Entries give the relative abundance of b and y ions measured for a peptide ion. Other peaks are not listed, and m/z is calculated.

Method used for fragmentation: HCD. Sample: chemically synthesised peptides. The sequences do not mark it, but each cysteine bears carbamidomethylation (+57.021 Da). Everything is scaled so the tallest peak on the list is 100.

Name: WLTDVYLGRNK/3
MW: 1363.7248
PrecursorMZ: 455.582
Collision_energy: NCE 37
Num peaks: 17
147.113 8 y1
261.156 6 y2
294.185 5 y5++
300.171 8 b2
375.716 12 y6++
417.257 4 y3
425.251 5 y7++
474.278 90 y4
482.764 3 y8++
516.245 2 b4
533.288 5 y9++
587.362 100 y5
589.830 2 y10++
750.426 86 y6
849.494 23 y7
964.521 17 y8
1065.569 7 y9

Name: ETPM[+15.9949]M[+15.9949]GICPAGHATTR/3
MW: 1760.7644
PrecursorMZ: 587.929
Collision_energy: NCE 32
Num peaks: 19
175.119 6 y1
231.098 8 b2
293.159 31 y5++
321.670 19 y6++
357.188 6 y7++
377.214 17 y3
405.714 56 y8++
448.251 39 y4
485.730 56 y9++
570.783 33 y11++
585.310 19 y5
642.332 61 y6
644.300 33 y12++
713.369 22 y7
717.818 17 y13++
766.344 31 y14++
810.422 100 y8
970.452 33 y9
1140.558 8 y11

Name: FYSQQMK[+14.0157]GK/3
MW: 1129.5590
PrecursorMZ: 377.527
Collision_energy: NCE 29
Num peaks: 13
147.113 12 y1
204.134 12 y2
239.146 2 y4++
303.176 3 y5++
311.139 10 b2
346.245 34 y3
367.205 14 y6++
410.721 90 y7++
477.285 66 y4
492.253 35 y8++
605.344 100 y5
733.403 29 y6
820.435 49 y7